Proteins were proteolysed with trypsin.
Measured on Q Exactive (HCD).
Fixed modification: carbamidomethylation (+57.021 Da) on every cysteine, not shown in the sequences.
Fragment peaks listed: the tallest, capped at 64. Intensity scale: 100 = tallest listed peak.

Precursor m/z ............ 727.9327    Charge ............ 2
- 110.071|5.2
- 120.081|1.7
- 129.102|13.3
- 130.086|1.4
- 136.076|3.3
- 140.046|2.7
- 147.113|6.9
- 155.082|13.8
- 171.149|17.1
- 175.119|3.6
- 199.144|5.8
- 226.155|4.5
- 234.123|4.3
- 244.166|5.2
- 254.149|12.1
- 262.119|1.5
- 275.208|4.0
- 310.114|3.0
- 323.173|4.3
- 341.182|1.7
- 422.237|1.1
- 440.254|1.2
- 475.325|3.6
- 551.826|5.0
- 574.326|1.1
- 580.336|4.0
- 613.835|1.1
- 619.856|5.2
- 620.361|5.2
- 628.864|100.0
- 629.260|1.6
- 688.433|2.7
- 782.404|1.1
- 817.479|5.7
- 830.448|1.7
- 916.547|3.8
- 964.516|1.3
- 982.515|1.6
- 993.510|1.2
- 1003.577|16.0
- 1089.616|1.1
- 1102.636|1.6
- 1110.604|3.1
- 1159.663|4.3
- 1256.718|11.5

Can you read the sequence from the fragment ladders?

Converting the precursor at m/z 727.9327 (2+) to neutral mass gives 1453.851 Da.

y ladder (C-terminus first), start = water + proton (19.018):
y1 147.113: +128.095 = K
y2 275.208: +128.095 = K
y4 475.325: +200.117 = perhaps L/I + S, or T + V (order unknown)
y6 688.433: +213.108 = perhaps G + R, or N + V (order unknown)
y7 817.479: +129.046 = E
y8 916.547: +99.068 = V
y9 1003.577: +87.030 = S
y10 1102.636: +99.059 = V
y11 1159.663: +57.027 = G
y12 1256.718: +97.055 = P
Spacing between the final y ion and MH+: 198.14 = maybe V + V

Partial sequence: [198.14]PGVSVE[213.108][200.117]KK.

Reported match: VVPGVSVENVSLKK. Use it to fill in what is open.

198.14: VV, 198.137 by calculation
213.108: NV, 213.111 by calculation
200.117: SL, 200.116 by calculation
Its calculated mass is 1453.850 Da, and the precursor gives 1453.851.

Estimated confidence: 99%
Assignments: {"129.102": "y1-H2O", "130.086": "y1-NH3", "147.113": "y1", "155.082": "PG internal", "171.149": "a2", "199.144": "b2", "254.149": "VPG internal", "275.208": "y2", "341.182": "PGVS internal", "475.325": "y4", "551.826": "y10^2", "580.336": "y11^2", "619.856": "y12-H2O^2", "620.361": "y12-H2O^2+i", "628.864": "y12^2", "688.433": "y6", "817.479": "y7", "916.547": "y8", "1003.577": "y9", "1102.636": "y10", "1159.663": "y11", "1256.718": "y12"}